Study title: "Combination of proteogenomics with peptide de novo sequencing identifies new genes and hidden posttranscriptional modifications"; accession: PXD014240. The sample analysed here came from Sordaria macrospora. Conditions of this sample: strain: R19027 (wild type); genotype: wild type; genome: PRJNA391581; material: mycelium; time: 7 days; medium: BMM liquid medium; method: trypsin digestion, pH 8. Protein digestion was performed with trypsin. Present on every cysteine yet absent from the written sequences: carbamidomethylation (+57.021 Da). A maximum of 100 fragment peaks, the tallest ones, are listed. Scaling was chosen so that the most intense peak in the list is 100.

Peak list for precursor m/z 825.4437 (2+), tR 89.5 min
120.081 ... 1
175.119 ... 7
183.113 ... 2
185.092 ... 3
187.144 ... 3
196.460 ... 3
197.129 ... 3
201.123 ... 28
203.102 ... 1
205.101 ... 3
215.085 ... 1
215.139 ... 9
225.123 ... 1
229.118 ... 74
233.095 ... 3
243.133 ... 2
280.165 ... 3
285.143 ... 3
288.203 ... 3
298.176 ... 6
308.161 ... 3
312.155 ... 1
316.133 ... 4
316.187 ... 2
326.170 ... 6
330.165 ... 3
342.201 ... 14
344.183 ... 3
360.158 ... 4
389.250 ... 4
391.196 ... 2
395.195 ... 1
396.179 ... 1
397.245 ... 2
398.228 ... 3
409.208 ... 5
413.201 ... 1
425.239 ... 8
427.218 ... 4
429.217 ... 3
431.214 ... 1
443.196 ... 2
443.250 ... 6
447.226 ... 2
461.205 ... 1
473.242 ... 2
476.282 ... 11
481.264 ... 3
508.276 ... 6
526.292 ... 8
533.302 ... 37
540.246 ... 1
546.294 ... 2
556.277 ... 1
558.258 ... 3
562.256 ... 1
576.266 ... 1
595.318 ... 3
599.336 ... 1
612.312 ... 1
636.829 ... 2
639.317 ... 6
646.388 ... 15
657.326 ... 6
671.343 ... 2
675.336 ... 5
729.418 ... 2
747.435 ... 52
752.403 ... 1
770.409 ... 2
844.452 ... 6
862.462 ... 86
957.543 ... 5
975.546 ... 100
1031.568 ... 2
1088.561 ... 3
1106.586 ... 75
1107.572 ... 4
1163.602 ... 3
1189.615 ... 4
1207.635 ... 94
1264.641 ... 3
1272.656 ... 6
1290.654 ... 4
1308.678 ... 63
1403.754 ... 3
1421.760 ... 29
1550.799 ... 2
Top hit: VELTTMLDTLGSTLR
Match confidence: confident, 99%
Mods: none | Formula: C70H124N18O25S | Matched intensity: 88% | Backbone bonds with an ion: 14 of 14 | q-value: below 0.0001 | Source protein: Phosphatidylserine decarboxylase proenzyme 2 (PSD2, A0A8S9A5E1) | Position in protein: 497-511 | Measured neutral mass: 1648.873 Da
Matched peaks:
  975.546 y9
  1207.635 y11
  862.462 y8
  1106.586 y10
  229.118 b2
  1308.678 y12
  747.435 y7
  533.302 y5
  1421.760 y13
  201.123 a2
  646.388 y6
  342.201 b3
  476.282 y4
  215.139 internal LT
  425.239 b4-H2O
  175.119 y1
  298.176 internal LTT-H2O
  443.250 b4
  326.170 internal ELT-H2O
  844.452 y8-H2O
  657.326 b6-H2O
  957.543 y9-H2O
  675.336 b6
  1189.615 y11-H2O
  389.250 y3
  360.158 internal MLD
  330.165 internal LDT
  185.092 internal TT-H2O
  205.101 internal TM-CO
  1403.754 y13-H2O
  344.183 internal ELT
  197.129 internal LT-H2O
  187.144 internal LT-CO
  233.095 internal TM
  595.318 y11-H2O++
  288.203 y2
  316.187 internal LTT
  243.133 internal EL
  447.226 internal LTTM
  729.418 y7-H2O
  1550.799 y14
  770.409 b7-H2O
  312.155 internal LDT-H2O
  203.102 internal TT
  215.085 internal TM-H2O
  225.123 internal EL-H2O
  461.205 internal TMLD